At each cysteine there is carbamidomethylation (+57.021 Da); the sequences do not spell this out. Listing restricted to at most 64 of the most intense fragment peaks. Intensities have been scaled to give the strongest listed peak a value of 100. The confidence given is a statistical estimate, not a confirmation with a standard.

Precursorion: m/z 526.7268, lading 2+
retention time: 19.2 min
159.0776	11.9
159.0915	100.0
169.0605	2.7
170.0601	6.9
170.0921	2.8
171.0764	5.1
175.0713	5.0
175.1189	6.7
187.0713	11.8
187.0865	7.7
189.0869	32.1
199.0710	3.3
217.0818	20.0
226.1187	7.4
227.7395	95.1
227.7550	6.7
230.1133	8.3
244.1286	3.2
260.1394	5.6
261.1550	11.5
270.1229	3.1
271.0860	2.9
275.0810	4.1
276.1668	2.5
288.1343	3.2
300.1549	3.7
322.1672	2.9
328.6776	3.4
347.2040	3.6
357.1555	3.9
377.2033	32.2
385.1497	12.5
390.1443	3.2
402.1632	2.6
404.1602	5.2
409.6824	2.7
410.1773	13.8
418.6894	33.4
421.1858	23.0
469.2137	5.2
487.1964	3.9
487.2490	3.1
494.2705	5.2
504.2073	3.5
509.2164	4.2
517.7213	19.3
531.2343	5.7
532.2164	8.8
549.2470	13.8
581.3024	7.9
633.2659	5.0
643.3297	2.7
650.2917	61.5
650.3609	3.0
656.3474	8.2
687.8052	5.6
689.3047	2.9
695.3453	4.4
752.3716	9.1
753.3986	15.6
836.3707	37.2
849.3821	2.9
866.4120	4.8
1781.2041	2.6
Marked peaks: 261.1550 y2 | 421.1858 y3 | 549.2470 y4 | 650.2917 y5 | 836.3707 y6 | 418.6894 y6(2+) | 469.2137 y7(2+) | 217.0818 b2 | 504.2073 b4 | 244.1286 y2-NH3 | 404.1602 y3-NH3 | 531.2343 y4-H2O | 532.2164 y4-NH3 | 633.2659 y5-NH3 | 409.6824 y6-H2O(2+) | 410.1773 y6-NH3(2+) | 199.0710 b2-H2O | 385.1497 b3-H2O | 189.0869 a2 | 517.7213 precursor-H2O(2+) | 230.1133 internal TQ | 260.1394 internal TW-CO | 270.1229 internal TW-H2O | 275.0810 internal CN | 288.1343 internal TW | 390.1443 internal TQC | 159.0915 W immonium
Top candidate: DTWTQCNK
Match probability: 99%
Modifications: only the fixed ones
Elemental formula: C43H65N13O16S
Theoretical neutral mass: 1051.4393 Da
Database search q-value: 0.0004
Probable co-eluting peptide: DANGNSFATR, charge 2, m/z 526.74; its peaks: 175.1189 y1 | 187.0713 b2 | 276.1668 y2 | 347.2040 y3 | 494.2705 y4 | 581.3024 y5 | 695.3453 y6 | 752.3716 y7 | 866.4120 y8

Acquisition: The digesting enzyme was trypsin. Method used for fragmentation: HCD.